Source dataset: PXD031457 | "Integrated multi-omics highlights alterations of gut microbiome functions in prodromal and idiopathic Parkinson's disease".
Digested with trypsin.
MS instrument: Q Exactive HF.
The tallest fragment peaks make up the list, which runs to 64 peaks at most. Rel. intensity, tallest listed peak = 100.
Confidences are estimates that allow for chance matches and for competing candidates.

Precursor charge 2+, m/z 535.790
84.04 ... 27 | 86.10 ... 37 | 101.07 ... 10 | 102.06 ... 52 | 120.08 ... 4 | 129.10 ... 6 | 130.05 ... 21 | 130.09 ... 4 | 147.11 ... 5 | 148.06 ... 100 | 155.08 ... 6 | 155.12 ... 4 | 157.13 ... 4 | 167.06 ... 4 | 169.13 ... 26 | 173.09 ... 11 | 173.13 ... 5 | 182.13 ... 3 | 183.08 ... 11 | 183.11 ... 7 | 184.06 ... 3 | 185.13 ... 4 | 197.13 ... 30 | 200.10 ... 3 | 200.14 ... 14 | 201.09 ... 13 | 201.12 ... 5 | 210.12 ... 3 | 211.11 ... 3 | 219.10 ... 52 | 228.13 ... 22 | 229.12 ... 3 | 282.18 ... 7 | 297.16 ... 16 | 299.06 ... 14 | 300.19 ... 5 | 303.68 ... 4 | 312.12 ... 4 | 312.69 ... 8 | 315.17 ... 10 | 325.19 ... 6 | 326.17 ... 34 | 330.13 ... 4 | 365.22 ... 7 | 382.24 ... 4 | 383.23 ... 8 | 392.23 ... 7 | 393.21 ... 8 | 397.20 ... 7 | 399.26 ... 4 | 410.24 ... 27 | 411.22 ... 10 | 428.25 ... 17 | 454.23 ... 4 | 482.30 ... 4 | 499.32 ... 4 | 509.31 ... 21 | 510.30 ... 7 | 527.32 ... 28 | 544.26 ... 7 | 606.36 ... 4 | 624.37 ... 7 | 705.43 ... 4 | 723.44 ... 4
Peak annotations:
* 148.06 = y1+ +E
* 219.10 = y2+ +A
* 544.26 = y5+ +PVE
* 228.13 = b2+ +QV
* 315.17 = b3+ +S
* 428.25 = b4+ +I
* 527.32 = b5+ +V
* 624.37 = b6+ +P
* 723.44 = b7+ +V
* 130.05 = y1-H2O+
* 201.09 = y2-H2O+
* 330.13 = y3-H2O+
* 210.12 = b2-H2O+
* 211.11 = b2-NH3+
* 297.16 = b3-H2O+
* 410.24 = b4-H2O+
* 411.22 = b4-NH3+
* 509.31 = b5-H2O+
* 510.30 = b5-NH3+
* 606.36 = b6-H2O+
* 705.43 = b7-H2O+
* 101.07 = a1+
* 200.14 = a2+
* 499.32 = a5+
* 169.13 = internal VP-CO
* 173.13 = internal SI-CO
* 183.11 = internal SI-H2O
* 197.13 = internal VP
* 201.12 = internal SI
* 229.12 = internal VE
* 282.18 = internal VSI-H2O
* 300.19 = internal VSI
* 326.17 = internal PVE
* 399.26 = internal VSIV
* 84.04 = imm(E-H2O)
* 86.10 = imm(L/I)
* 102.06 = imm(E)
Call: QVSIVPVEAE
P(correct): 99%
Calculated mass: 1069.5655 Da; Matched intensity: 81%; Cleavages seen: 8 of 9; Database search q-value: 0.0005; Measured neutral mass: 1069.565 Da